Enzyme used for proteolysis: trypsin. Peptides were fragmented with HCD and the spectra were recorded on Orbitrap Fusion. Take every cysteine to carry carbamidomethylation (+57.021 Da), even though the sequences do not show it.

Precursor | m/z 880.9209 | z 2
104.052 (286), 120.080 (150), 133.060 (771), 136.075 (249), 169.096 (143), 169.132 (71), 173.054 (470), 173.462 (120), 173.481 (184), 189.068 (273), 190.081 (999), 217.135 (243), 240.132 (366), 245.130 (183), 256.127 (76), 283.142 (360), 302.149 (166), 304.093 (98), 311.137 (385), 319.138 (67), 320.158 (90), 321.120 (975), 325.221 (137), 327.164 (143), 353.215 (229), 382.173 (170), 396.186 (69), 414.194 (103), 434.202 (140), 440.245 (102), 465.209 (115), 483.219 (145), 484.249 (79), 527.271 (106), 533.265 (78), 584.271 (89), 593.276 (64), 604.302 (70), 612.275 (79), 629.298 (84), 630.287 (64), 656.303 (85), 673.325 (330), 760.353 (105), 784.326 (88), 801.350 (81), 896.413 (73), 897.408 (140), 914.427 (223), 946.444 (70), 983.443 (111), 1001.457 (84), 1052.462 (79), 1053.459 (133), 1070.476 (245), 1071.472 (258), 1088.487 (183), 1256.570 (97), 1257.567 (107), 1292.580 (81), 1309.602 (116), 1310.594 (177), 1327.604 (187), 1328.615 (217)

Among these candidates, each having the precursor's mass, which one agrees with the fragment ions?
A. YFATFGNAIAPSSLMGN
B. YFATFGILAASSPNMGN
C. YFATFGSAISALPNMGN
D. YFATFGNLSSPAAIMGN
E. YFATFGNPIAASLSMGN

YFATFGNLSSPAAIMGN, candidate D.

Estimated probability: 99%
Fragment annotation:
104.052 → M immonium
120.080 → F immonium
133.060 → y1
136.075 → Y immonium
169.096 → internal PA
173.054 → y2-NH3
189.068 → internal MG
190.081 → y2
217.135 → internal IM-CO
240.132 → internal PAA
245.130 → internal IM
256.127 → internal SPA
283.142 → a2
302.149 → internal IMG
304.093 → y3-NH3
311.137 → b2
319.138 → internal FGN
320.158 → internal FAT
321.120 → y3
327.164 → internal SPAA
353.215 → internal PAAI
382.173 → b3
434.202 → y4
465.209 → b4-H2O
483.219 → b4
612.275 → b5-H2O
630.287 → b5
656.303 → y7-NH3
673.325 → y7
760.353 → y8
784.326 → b7-NH3
801.350 → b7
896.413 → b8-H2O
897.408 → b8-NH3
914.427 → b8
983.443 → b9-H2O
1001.457 → b9
1070.476 → b10-H2O
1071.472 → b10-NH3
1088.487 → b10
1256.570 → b12
1257.567 → b12+i
1309.602 → b13-H2O
1310.594 → b13-NH3